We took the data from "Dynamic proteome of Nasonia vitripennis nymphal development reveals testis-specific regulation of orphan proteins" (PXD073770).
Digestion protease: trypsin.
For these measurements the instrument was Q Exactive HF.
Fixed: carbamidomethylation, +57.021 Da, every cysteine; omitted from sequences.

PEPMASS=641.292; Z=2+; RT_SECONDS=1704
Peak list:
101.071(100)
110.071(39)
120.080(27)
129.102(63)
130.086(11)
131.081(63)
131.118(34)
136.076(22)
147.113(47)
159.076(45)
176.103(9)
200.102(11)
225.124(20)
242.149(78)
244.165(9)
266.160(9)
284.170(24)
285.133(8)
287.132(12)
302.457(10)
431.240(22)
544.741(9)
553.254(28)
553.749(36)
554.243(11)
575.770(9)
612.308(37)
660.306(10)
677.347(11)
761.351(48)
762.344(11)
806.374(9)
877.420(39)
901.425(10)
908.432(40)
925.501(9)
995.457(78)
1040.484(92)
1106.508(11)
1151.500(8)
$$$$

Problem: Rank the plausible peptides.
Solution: SAQSFTNDFHK
How sure: 90%
Could also be: -

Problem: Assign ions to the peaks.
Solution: {"imm. Q": 101.07, "imm. H": 110.07, "imm. F": 120.08, "y1-H2O": 129.10, "y1-NH3": 130.09, "a2": 131.08, "y1": 147.11, "b2": 159.08, "internal AQ": 200.10, "y2-H2O": 266.16, "y2": 284.17, "internal FH": 285.13, "b3": 287.13, "y3": 431.24, "y9-H2O++": 553.25, "y9-NH3++": 553.75, "y5": 660.31, "y6": 761.35, "y7": 908.43, "y8": 995.46, "y9-NH3": 1106.51}

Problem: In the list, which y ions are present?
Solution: y1, y2, y3, y5, y6, y7 and y8.

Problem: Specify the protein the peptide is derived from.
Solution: Serpin domain-containing protein (A0A7M7QY50), residues 16 to 26 (other genes whose proteins hold it: 4).

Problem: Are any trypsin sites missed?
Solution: It has none.

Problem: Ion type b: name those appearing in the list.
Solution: b2 and b3.